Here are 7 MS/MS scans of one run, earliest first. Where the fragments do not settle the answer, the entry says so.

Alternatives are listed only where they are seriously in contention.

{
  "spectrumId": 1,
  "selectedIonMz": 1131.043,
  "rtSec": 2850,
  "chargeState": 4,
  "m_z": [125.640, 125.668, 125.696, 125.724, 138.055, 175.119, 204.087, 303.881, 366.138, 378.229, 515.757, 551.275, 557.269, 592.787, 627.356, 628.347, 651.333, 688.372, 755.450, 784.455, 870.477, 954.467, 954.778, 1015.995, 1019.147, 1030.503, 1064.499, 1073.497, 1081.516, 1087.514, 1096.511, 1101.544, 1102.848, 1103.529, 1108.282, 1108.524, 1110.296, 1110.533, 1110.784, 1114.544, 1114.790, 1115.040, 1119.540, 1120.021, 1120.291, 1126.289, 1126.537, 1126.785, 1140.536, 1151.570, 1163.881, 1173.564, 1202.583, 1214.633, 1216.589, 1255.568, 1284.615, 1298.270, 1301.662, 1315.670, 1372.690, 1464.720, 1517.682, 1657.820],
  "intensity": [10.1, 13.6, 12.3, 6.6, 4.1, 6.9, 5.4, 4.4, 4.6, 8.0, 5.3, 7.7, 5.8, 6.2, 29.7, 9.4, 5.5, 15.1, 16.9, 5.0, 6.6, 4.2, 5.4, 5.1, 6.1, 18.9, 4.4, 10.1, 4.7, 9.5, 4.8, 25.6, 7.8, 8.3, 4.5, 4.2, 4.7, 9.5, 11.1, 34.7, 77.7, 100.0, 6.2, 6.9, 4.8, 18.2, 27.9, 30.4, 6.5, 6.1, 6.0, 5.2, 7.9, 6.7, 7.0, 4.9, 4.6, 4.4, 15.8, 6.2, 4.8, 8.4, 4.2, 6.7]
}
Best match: ALC[+57.0215]DRDVTVTAIGIGDM[+15.9949]FHEKHESENLYSIAC[+57.0215]DKPQQVR via the M+2 peak
Confidence: secure, 98%
Competing matches: none in contention
Modifications: carbamidomethylation on C3, oxidation on M17 and carbamidomethylation on C32; Elemental formula: C191H304N56O65S3
Marked peaks: y1 175.119, y6^2+ 378.229, b9^2+ 515.757, y9^2+ 551.275, b10-H2O^2+ 557.269, b11-H2O^2+ 592.787, y5 627.356, y11^2+ 651.333, y6 755.450, y7 870.477, y16^2+ 954.467, y23^3+ 954.778, b27^3+ 1019.147, b9 1030.503, b28^3+ 1073.497, y18^2+ 1087.514, y9 1101.544, parent-CH4SO^4+ 1114.544, parent-CH4SO^4+ iso1 1114.790, parent-CH4SO^4+ iso2 1115.040, parent-NH3^4+ 1126.289, parent-NH3^4+ iso1 1126.537, parent-NH3^4+ iso2 1126.785, y19^2+ 1151.570, b31^3+ 1163.881, b21^2+ 1173.564, b11 1202.583, y10 1214.633, b33^3+ 1255.568, y21^2+ 1284.615, b34^3+ 1298.270, y11 1301.662, b12 1315.670, b13 1372.690, y12 1464.720, y25^2+ 1517.682, b16 1657.820

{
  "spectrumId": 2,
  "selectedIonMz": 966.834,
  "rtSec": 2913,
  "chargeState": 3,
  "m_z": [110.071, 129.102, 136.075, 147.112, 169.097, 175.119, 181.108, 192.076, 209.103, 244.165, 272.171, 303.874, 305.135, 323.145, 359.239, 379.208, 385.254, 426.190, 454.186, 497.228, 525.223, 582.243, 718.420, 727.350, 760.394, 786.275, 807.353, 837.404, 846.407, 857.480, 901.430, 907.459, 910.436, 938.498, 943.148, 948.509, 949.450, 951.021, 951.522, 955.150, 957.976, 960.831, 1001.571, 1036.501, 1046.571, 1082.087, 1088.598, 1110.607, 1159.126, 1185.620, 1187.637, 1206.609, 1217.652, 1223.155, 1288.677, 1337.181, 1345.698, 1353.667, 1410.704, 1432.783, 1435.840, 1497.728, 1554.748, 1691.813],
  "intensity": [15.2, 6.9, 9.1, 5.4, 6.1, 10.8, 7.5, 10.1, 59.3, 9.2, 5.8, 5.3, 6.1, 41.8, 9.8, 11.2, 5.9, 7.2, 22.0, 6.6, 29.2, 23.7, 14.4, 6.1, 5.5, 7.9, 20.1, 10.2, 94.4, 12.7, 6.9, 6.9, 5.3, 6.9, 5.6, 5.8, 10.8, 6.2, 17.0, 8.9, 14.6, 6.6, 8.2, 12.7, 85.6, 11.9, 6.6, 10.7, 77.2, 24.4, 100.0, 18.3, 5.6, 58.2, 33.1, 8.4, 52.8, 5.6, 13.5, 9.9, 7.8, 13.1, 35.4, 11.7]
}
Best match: AHNMAGPGAPVTTT[+27.9949]EPVTVQEILQRPR
Confidence: outside chance, 15%
Competing matches: AHNMAGPGAPVT[+27.9949]TTEPVTVQEILQRPR, outside chance, 15%; AHNMAGPGAPVTT[+27.9949]TEPVTVQEILQRPR, outside chance, 15%
Positional isomers that this scan does not fully resolve.
Marked peaks (best match): imm H 110.071, internal AP 169.097, y1 175.119, a2 181.108, b2 209.103, y2 272.171, b3-H2O 305.135, b3 323.145, a4 426.190, b4 454.186, a5 497.228, b5 525.223, b6 582.243, y12^2+ 718.420, b9 807.353, y26^3+ 943.148, y16^2+ 948.509, parent-H2O^3+ 960.831, y18^2+ 1046.571, y19^2+ 1082.087, y20^2+ 1110.607, y21^2+ 1159.126, y22^2+ 1187.637, y23^2+ 1223.155, y24^2+ 1288.677, y25-NH3^2+ 1337.181, y25^2+ 1345.698, y12 1435.840

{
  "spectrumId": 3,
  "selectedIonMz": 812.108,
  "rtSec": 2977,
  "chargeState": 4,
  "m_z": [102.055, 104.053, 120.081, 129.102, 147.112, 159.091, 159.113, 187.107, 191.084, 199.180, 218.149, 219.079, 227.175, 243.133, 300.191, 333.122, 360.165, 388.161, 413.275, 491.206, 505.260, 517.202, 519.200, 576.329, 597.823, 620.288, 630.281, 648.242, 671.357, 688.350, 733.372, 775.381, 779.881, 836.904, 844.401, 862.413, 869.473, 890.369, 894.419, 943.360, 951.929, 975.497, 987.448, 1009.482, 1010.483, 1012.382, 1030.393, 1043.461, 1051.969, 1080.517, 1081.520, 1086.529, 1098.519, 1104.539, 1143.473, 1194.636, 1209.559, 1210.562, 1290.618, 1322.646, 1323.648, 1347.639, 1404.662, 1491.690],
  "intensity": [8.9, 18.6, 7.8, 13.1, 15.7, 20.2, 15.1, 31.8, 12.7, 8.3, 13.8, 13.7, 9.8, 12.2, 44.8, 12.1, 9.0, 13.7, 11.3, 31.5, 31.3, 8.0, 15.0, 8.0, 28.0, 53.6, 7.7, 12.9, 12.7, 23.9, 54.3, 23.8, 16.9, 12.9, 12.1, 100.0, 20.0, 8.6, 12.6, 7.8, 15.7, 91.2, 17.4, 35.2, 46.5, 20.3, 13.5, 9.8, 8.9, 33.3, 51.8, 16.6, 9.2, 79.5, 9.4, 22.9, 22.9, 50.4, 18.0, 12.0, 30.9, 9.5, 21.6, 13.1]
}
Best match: C[+39.9949]EDC[+57.0215]GKPLSIEADDNGC[+57.0215]FPLDGHVLC[+57.0215]RK
Confidence: outside chance, 35%
Competing matches: none in contention
Marked peaks: imm E 102.055, imm F 120.081, y1-H2O 129.102, y1 147.112, y4 576.329, y10^2+ 597.823, y11^2+ 671.357, y13^2+ 779.881, y14^2+ 836.904, y7 869.473, y15^2+ 894.419, b8 943.360, y16^2+ 951.929, y17^2+ 987.448, b9-H2O 1012.382, b9 1030.393, y18-NH3^2+ 1043.461, y18^2+ 1051.969, b10 1143.473, y10 1194.636

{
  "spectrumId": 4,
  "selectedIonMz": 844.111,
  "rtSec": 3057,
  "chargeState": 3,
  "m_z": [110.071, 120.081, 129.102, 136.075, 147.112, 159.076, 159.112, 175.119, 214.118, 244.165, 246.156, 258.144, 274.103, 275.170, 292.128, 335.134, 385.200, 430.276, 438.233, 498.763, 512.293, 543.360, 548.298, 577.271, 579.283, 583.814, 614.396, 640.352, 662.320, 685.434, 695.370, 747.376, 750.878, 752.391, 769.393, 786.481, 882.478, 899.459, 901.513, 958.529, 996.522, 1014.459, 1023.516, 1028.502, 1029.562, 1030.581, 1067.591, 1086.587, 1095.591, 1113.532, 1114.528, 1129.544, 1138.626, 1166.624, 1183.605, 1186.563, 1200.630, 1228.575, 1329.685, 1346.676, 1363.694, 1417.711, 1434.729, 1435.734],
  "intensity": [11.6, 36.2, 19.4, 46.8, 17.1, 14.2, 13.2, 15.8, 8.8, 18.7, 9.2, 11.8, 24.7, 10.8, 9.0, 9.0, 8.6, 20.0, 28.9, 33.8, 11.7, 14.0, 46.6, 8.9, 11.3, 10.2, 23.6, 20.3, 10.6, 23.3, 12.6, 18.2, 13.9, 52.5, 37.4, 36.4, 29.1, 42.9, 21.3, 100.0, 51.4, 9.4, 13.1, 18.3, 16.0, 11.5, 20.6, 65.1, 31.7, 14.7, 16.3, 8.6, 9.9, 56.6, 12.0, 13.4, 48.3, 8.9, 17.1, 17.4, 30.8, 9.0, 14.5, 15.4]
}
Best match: NRQLQELNVAYNGAGDTAALALAR via the M+1 peak
Confidence: secure, 99%
Competing matches: none in contention
Modifications: none; Elemental formula: C107H177N35O36
Marked peaks: imm Y 136.075, y1 175.119, internal NV 214.118, y2 246.156, internal GDT 274.103, internal YNG 335.134, b6^2+ 385.200, y4 430.276, b8^2+ 498.763, b4 512.293, y5 543.360, b9^2+ 548.298, b10^2+ 583.814, y6 614.396, b5 640.352, y7 685.434, b13^2+ 750.878, b6 769.393, y8 786.481, b7 882.478, y9 901.513, y10 958.529, b8 996.522, y11 1029.562, a9 1067.591, y12 1086.587, b9 1095.591, a10 1138.626, b10 1166.624, y13-NH3 1183.605, y13 1200.630, b11 1329.685, y14-NH3 1346.676, y14 1363.694, y15-NH3 1417.711, y15 1434.729, y15 iso1 1435.734

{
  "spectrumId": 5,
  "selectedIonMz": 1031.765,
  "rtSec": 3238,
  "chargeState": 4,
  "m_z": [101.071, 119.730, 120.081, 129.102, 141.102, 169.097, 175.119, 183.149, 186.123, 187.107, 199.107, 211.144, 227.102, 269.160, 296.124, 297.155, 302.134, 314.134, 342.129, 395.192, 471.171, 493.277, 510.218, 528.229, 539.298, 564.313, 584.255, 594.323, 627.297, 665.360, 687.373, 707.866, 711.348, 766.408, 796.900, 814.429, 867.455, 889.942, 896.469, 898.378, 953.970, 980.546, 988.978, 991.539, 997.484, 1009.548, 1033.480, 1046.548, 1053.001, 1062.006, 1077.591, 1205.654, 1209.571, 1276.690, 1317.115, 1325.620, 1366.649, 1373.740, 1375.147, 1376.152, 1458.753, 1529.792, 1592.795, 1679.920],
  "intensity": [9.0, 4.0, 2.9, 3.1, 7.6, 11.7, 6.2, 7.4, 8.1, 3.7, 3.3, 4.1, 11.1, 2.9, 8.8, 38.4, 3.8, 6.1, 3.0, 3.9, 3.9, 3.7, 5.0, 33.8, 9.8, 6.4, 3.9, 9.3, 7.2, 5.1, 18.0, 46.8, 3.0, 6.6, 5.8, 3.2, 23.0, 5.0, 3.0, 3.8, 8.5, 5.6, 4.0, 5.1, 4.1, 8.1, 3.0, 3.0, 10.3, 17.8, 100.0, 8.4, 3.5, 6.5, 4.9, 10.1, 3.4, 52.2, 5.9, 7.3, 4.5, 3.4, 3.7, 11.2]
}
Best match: EILHAM[+15.9949]GKIPEDEIWQSEPESVDVPAQPITTTFLER via the M+2 peak
Confidence: secure, 99%
Competing matches: none in contention
Modifications: oxidation on M6; Elemental formula: C183H285N45O61S
Marked peaks: imm Q 101.071, imm F 120.081, internal PA-CO 141.102, internal PA 169.097, y1 175.119, internal IP-CO 183.149, internal GK 186.123, internal SV 187.107, internal PE-CO 199.107, internal IP 211.144, internal PE 227.102, internal SEP-H2O 296.124, internal PAQ 297.155, internal SVD 302.134, internal SEP 314.134, internal PED 342.129, internal PEDE 471.171, b4 493.277, internal PESVD 528.229, y9^2+ 539.298, b5 564.313, internal PEDEI 584.255, y10-H2O^2+ 594.323, internal PESVDV 627.297, y5 665.360, y12^2+ 687.373, b6 711.348, y6 766.408, b14^2+ 796.900, y7 867.455, b15^2+ 889.942, b8 896.469, b16^2+ 953.970, y8 980.546, b17-NH3^2+ 988.978, b9-H2O 991.539, b17^2+ 997.484, b9 1009.548, b18-H2O^2+ 1053.001, b18^2+ 1062.006, y9 1077.591, y10 1205.654, b21-H2O^2+ 1209.571, y11 1276.690, b23-NH3^2+ 1317.115, b23^2+ 1325.620, b24-NH3^2+ 1366.649, y12 1373.740, b24^2+ 1375.147, b14 1592.795

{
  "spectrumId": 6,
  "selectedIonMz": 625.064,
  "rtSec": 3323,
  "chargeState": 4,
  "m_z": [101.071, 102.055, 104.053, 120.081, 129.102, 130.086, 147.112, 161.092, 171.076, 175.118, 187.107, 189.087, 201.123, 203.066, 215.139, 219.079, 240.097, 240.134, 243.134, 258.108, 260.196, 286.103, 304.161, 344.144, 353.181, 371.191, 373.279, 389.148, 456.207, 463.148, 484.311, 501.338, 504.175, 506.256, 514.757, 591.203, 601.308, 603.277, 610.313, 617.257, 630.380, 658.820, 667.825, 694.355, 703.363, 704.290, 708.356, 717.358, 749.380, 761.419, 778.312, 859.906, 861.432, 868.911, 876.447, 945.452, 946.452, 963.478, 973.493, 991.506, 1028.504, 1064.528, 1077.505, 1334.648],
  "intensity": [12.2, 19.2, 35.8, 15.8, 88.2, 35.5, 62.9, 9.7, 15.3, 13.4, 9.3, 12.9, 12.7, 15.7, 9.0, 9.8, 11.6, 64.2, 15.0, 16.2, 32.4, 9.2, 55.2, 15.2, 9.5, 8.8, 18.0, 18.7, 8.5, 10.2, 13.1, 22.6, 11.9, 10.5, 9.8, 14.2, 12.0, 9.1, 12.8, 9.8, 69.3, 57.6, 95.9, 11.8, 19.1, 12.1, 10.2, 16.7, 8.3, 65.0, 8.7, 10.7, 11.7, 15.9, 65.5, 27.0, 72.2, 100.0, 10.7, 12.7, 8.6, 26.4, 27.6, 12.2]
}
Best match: EKSEFKLELDDVTSN[+0.9840]MEQIIK
Confidence: secure, 99%
Competing matches: none in contention
Modifications: deamidation on N15; Elemental formula: C108H177N25O40S
Marked peaks: imm Q 101.071, a1 102.055, imm M 104.053, imm F 120.081, y1-H2O 129.102, y1-NH3 130.086, y1 147.112, internal TS-CO 161.092, internal TS-H2O 171.076, internal TS 189.087, internal VT 201.123, internal SN[+0.9840] 203.066, internal LE-CO 215.139, internal EQ-H2O 240.097, b2-H2O 240.134, internal LE 243.134, internal EQ 258.108, y2 260.196, internal LDD 344.144, internal EQI-H2O 353.181, internal EQI 371.191, y3 373.279, internal MEQ 389.148, b4-H2O 456.207, internal SN[+0.9840]ME 463.148, y4-NH3 484.311, y4 501.338, internal N[+0.9840]MEQ 504.175, b10-H2O^2+ 601.308, b5-H2O 603.277, b10^2+ 610.313, y5 630.380, b11-H2O^2+ 658.820, b11^2+ 667.825, b12-H2O^2+ 708.356, b12^2+ 717.358, b6 749.380, y6 761.419, b15-H2O^2+ 859.906, b15^2+ 868.911, y7 876.447, y8-NH3 946.452, y8 963.478, b8-H2O 973.493, b8 991.506, y9 1064.528, b11 1334.648

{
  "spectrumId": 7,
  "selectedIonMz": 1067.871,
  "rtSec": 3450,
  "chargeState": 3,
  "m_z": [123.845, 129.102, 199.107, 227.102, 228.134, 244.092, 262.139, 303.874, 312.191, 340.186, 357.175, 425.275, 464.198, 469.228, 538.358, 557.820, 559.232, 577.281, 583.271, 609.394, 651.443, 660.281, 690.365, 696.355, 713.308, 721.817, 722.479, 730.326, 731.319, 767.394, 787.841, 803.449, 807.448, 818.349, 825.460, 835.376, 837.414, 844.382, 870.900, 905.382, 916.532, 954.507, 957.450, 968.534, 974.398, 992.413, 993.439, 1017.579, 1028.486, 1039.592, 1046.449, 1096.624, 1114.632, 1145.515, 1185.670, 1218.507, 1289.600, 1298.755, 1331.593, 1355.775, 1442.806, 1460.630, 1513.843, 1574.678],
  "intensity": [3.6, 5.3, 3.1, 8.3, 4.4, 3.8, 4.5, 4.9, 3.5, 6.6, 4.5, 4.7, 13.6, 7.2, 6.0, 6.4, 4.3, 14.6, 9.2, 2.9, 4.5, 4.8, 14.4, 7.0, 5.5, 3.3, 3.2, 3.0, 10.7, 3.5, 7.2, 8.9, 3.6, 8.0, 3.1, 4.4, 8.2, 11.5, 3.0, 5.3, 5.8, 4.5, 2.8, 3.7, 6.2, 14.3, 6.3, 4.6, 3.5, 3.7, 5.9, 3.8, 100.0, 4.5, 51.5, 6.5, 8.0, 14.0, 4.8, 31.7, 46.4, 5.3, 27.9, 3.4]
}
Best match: GKDEETASSSPELENLASGLAPTLLLLSDDK via the M+1 peak
Confidence: secure, 99%
Competing matches: none in contention
Modifications: none; Elemental formula: C136H226N34O54
Marked peaks: y1-H2O 129.102, internal PT 199.107, internal PE 227.102, internal NL 228.134, internal EN 244.092, y2 262.139, internal PTL 312.191, internal PEL 340.186, internal LEN 357.175, internal PTLL 425.275, y4 464.198, internal PELE 469.228, internal PTLLL 538.358, y10^2+ 557.820, b5 559.232, y5 577.281, internal PELEN 583.271, internal PTLLLL 651.443, b6 660.281, y6 690.365, internal PELENL 696.355, b7-H2O 713.308, b14-H2O^2+ 721.817, b7 731.319, b15^2+ 787.841, y7 803.449, b8 818.349, b16-H2O^2+ 835.376, b16^2+ 844.382, b17-H2O^2+ 870.900, b9 905.382, y8 916.532, b10-H2O 974.398, b10 992.413, y9 1017.579, y10-H2O 1096.624, y10 1114.632, y11 1185.670, b12 1218.507, y12 1298.755, b13 1331.593, y13 1355.775, y14 1442.806, b14 1460.630, y15 1513.843, b15 1574.678

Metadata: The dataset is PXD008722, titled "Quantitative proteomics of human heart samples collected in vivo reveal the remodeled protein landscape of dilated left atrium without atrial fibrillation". The sample derives from Homo sapiens. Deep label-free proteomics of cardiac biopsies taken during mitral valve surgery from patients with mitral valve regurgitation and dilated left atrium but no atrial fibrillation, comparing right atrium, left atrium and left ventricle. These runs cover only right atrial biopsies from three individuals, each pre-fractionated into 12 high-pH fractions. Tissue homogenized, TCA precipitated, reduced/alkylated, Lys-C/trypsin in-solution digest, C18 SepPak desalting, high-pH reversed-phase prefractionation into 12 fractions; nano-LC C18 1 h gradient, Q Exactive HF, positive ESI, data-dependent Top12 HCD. Recorded for this sample: material: right atrium biopsy; clinical group: mitral valve regurgitation; fraction: 12. Digest: trypsin. Precursors were fragmented using HCD.